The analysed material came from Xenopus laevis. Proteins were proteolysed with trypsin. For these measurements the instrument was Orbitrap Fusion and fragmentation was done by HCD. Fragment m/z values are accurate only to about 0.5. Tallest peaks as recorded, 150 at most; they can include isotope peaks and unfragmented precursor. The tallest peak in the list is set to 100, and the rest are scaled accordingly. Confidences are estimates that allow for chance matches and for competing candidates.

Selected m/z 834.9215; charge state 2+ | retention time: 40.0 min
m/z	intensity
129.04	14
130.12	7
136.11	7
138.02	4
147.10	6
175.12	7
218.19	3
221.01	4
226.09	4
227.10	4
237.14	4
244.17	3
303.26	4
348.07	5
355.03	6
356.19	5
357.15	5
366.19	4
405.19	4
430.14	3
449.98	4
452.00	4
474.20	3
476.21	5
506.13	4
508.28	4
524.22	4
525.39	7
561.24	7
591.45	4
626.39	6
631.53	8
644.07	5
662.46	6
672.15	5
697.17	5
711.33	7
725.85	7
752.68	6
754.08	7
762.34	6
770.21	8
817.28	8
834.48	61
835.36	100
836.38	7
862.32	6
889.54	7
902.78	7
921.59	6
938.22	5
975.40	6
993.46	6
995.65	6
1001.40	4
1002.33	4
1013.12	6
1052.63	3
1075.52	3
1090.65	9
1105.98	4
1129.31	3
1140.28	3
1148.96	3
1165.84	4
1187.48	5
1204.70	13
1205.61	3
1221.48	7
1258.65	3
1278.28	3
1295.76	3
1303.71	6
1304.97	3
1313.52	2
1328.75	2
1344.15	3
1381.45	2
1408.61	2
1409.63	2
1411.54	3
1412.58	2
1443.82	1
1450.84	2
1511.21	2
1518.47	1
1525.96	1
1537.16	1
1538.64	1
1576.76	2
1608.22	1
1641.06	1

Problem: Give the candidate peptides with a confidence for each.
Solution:
1. MSFVNDLTVTSNGRK - 99%

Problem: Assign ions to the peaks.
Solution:
y1-H2O	129.04
y11	1204.70
y10	1090.65
y13(2+)	725.85
y5	561.24
y8	862.32
y12	1303.71
y1	147.10
y9	975.40
y6	662.46
b3-H2O	348.07
y2	303.26
b3	366.19
y4	474.20
y11 13C	1205.61
y13	1450.84

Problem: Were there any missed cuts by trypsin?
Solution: The number of missed sites is 1: after R14.